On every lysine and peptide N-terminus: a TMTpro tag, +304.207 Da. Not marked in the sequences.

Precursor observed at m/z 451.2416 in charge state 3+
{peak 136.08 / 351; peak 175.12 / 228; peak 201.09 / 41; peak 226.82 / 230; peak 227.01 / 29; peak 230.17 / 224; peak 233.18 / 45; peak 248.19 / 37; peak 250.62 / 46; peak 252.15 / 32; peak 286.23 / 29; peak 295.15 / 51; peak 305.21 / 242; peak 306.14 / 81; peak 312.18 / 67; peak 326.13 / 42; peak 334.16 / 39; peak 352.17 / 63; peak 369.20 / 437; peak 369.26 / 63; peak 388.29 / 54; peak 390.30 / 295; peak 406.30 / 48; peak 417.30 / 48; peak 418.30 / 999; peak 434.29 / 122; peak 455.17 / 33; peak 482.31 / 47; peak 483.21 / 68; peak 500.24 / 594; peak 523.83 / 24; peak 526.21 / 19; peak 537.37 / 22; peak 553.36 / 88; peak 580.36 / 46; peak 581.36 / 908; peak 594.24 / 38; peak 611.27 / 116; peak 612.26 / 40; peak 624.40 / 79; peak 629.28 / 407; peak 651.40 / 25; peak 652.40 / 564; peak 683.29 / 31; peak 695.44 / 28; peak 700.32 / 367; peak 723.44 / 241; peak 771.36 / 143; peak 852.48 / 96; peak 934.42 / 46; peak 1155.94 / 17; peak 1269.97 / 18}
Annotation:
y1 +R 175.12
y2 +H 312.18
y3 +G 369.20
y4 +M 500.24
y4++ 250.62
y5 +E 629.28
y6 +A 700.32
y7 +A 771.36
y8 +Y 934.42
b1 +I 418.30
b2 +Y 581.36
b3 +A 652.40
b4 +A 723.44
b5 +E 852.48
y2-NH3 295.15
y3-NH3 352.17
y4-NH3 483.21
y5-H2O 611.27
y5-H2O++ 306.14
y6-NH3 683.29
a1 390.30
a2 553.36
a3 624.40
a4 695.44
internal-AE 201.09
internal-MGH 326.13
internal-EMGH 455.17
imm. Y 136.08
intact tag 305.21
Leading candidate: IYAAEMGHR
Probability correct: 99%
Not ruled out: -
Theoretical neutral mass: 1350.7039 Da; Share of listed intensity explained: 84%; Bonds covered: 8 of 8; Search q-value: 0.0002; Order taken from the database: none

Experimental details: The protease used was trypsin. MS used: Orbitrap Fusion Lumos.